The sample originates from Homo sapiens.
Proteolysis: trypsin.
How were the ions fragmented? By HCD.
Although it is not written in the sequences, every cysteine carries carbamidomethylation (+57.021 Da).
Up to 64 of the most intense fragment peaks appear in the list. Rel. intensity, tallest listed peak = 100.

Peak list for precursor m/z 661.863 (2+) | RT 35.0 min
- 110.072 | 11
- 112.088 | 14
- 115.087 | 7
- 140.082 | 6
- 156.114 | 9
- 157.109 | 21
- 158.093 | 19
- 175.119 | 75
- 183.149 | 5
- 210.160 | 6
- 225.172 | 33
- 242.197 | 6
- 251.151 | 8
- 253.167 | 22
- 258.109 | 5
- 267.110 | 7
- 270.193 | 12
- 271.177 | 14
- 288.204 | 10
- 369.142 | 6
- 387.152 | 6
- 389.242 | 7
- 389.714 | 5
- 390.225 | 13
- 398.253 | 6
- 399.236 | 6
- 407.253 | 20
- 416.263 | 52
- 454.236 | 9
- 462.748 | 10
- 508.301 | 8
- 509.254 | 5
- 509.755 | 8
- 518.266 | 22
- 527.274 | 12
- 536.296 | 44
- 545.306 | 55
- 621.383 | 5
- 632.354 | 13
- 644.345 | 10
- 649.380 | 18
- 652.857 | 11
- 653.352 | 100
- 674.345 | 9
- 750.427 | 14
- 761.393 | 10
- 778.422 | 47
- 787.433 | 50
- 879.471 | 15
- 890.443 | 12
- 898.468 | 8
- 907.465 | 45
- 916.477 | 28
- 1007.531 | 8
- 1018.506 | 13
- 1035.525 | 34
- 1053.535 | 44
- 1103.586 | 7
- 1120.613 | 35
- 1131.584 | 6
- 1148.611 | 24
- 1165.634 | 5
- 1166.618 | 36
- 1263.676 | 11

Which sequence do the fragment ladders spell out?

Precursor (2+) at m/z 661.863: neutral mass 1321.711 Da.

Take water plus a proton (19.018) as the start and read the y series from the C-terminus:
y1 175.119: +156.101 = R
y2 288.204: +113.085 = L/I
y3 416.263: +128.059 = Q
y4 545.306: +129.043 = E
y5 674.345: +129.039 = E
y6 787.433: +113.088 = L/I
y7 916.477: +129.044 = E
y8 1053.535: +137.058 = H
y9 1166.618: +113.083 = L/I
Remaining mass between the last y ion and MH+: 156.10 = R

b series, read from the N-terminus, beginning at a proton (1.007):
b2 270.193: +269.186 = a gap that may be L/I + R (this step gives no order)
b3 407.253: +137.060 = H
b4 536.296: +129.043 = E
b5 649.380: +113.084 = L/I
b6 778.422: +129.042 = E
b7 907.465: +129.043 = E
b8 1035.525: +128.060 = Q
b9 1148.611: +113.086 = L/I
Last b ion to MH+ minus water: 156.10 = R

RLHELEEQLR is the matched peptide, and its calculated mass is 1321.710 Da. The ladders do not distinguish L from I.

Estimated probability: 0.99
Ions assigned:
y1 175.119
y2 288.204
y3 416.263
y4 545.306
y5 674.345
y6 787.433
y7 916.477
y8 1053.535
y8^2+ 527.274
y9 1166.618
b2 270.193
b3 407.253
b4 536.296
b5 649.380
b6 778.422
b6^2+ 389.714
b7 907.465
b7^2+ 454.236
b8 1035.525
b8^2+ 518.266
b9 1148.611
y1-H2O 157.109
y1-NH3 158.093
y2-NH3 271.177
y3-H2O 398.253
y3-NH3 399.236
y7-H2O 898.468
b2-NH3 253.167
b3-H2O 389.242
b3-NH3 390.225
b5-NH3 632.354
b6-NH3 761.393
b7-NH3 890.443
b8-NH3 1018.506
b8-NH3^2+ 509.755
b9-NH3 1131.584
a2 242.197
a4 508.301
a5 621.383
a6 750.427
a7 879.471
a8 1007.531
a9 1120.613
precursor-H2O^2+ 652.857
precursor-NH3^2+ 653.352
internal-LH 251.151
internal-EQ 258.109
internal-HE 267.110
internal-EEQ-H2O 369.142
internal-EEQ 387.152
Imm-H 110.072
Imm-R-NH3 112.088